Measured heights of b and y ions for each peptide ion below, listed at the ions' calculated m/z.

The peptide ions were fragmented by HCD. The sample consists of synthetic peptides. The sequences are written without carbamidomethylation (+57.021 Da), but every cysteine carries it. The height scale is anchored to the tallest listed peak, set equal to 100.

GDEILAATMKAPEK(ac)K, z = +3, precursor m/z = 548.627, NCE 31
147.113 | 7 = y1
173.056 | 32 = b2
302.098 | 35 = b3
317.218 | 20 = y2
371.727 | 2 = y6(2+)
415.182 | 7 = b4
437.247 | 3 = y7(2+)
446.261 | 2 = y3
487.771 | 14 = y8(2+)
523.289 | 31 = y9(2+)
528.266 | 2 = b5
543.314 | 29 = y4
558.808 | 59 = y10(2+)
614.351 | 27 = y5
615.350 | 100 = y11(2+)
671.892 | 29 = y12(2+)
736.413 | 13 = y13(2+)
742.446 | 16 = y6
873.486 | 14 = y7
974.534 | 14 = y8
1045.571 | 9 = y9
1116.608 | 9 = y10
1229.692 | 2 = y11

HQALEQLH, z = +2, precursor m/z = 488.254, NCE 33
156.077 | 100 = y1
266.125 | 32 = b2
269.161 | 19 = y2
337.162 | 11 = b3
397.219 | 6 = y3
410.719 | 4 = b7(2+)
450.246 | 12 = b4
526.262 | 6 = y4
579.289 | 16 = b5
639.346 | 6 = y5
707.347 | 22 = b6
710.383 | 19 = y6
820.431 | 14 = b7
838.442 | 5 = y7

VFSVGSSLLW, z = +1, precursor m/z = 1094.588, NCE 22
318.181 | 4 = y2
334.176 | 1 = b3
431.265 | 1 = y3
433.245 | 2 = b4
490.266 | 3 = b5
518.297 | 3 = y4
577.298 | 8 = b6
605.329 | 5 = y5
662.351 | 21 = y6
664.330 | 14 = b7
761.419 | 16 = y7
777.414 | 61 = b8
848.451 | 18 = y8
890.498 | 100 = b9
995.520 | 1 = y9

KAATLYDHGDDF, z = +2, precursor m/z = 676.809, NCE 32
166.086 | 13 = y1
200.139 | 29 = b2
271.176 | 27 = b3
281.113 | 23 = y2
372.224 | 12 = b4
450.732 | 21 = b8(2+)
453.162 | 4 = y4
479.243 | 15 = b9(2+)
485.308 | 17 = b5
536.757 | 48 = b10(2+)
577.243 | 2 = y10(2+)
590.221 | 71 = y5
594.270 | 100 = b11(2+)
648.372 | 10 = b6
705.247 | 46 = y6
763.398 | 27 = b7
868.311 | 50 = y7
900.457 | 19 = b8
957.479 | 4 = b9
981.395 | 35 = y8
1072.506 | 4 = b10
1082.443 | 38 = y9
1153.480 | 71 = y10
1187.533 | 4 = b11
1224.517 | 62 = y11

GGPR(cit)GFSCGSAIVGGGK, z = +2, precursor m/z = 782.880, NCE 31
147.113 | 4 = y1
204.134 | 7 = y2
212.103 | 12 = b3
261.156 | 11 = y3
318.177 | 67 = y4
369.188 | 7 = b4
417.246 | 48 = y5
530.330 | 13 = y6
601.367 | 7 = y7
688.399 | 7 = y8
725.859 | 32 = y15(2+)
745.420 | 24 = y9
905.451 | 28 = y10
992.483 | 70 = y11
1139.551 | 28 = y12
1148.515 | 1 = b12
1196.573 | 100 = y13
1353.658 | 1 = y14

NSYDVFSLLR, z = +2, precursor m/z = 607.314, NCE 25
175.119 | 8 = y1
202.082 | 53 = b2
288.203 | 9 = y2
365.146 | 26 = b3
401.287 | 8 = y3
480.173 | 26 = b4
488.319 | 35 = y4
506.777 | 10 = y8(2+)
550.293 | 5 = y9(2+)
579.241 | 14 = b5
635.388 | 96 = y5
726.309 | 3 = b6
734.456 | 40 = y6
813.341 | 2 = b7
849.483 | 100 = y7
1012.546 | 88 = y8
1099.578 | 7 = y9

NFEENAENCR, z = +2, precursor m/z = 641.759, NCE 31
175.119 | 6 = y1
262.119 | 36 = b2
335.150 | 8 = y2
391.161 | 26 = b3
449.193 | 25 = y3
520.204 | 3 = b4
578.235 | 33 = y4
649.272 | 31 = y5
763.315 | 55 = y6
892.358 | 74 = y7
1021.400 | 100 = y8
1168.469 | 1 = y9